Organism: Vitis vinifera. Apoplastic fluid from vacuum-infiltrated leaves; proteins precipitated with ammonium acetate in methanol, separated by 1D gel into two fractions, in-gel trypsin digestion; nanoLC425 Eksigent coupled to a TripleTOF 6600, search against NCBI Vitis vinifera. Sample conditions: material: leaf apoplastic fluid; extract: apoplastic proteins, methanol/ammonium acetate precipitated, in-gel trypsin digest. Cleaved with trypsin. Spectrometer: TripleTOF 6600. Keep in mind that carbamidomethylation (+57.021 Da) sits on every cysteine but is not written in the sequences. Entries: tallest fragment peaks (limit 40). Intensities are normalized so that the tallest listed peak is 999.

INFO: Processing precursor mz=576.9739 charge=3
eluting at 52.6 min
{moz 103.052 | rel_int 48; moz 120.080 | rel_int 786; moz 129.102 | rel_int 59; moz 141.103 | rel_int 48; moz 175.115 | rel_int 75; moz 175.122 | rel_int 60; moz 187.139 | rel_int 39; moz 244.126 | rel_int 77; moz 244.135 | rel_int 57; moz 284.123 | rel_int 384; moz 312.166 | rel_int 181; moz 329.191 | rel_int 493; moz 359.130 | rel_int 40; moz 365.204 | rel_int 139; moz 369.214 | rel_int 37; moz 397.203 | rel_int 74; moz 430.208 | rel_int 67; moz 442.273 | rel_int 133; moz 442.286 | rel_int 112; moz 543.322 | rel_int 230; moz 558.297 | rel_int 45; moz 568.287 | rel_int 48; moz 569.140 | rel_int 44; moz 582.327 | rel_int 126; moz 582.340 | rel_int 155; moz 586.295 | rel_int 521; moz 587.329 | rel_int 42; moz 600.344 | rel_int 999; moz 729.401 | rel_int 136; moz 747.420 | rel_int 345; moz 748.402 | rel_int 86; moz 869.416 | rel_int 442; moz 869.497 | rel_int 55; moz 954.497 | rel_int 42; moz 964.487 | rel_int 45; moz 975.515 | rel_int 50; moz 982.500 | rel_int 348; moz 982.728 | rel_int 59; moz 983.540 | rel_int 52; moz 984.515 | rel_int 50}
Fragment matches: {"y1": 175.122, "y3": 329.191, "y4": 442.273, "y5": 543.322, "y6": 600.344, "y7": 747.420, "y9": 975.515, "b2": 244.126, "b3": 430.208, "b5": 586.295, "b8": 869.416, "b9": 982.500, "y3-NH3": 312.166, "y6-H2O": 582.340, "y7-H2O": 729.401, "y7-H2O²⁺": 365.204, "b5-H2O": 568.287, "b9-H2O": 964.487, "a5": 558.297, "a9": 954.497, "PAD internal": 284.123, "DWG internal": 359.130, "GTLP internal": 369.214, "PADL internal": 397.203, "imm F": 120.080}
Top hit: KDWGVPADLFGTLPGR, 99%
Theoretical neutral mass: 1727.8995 Da
Error: +0.2 ppm
Share of listed intensity explained: 86%
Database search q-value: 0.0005
Measured neutral mass: 1727.900 Da
Order not shown by the fragments: K1-D2, G4-V5, P6-A7, P14-G15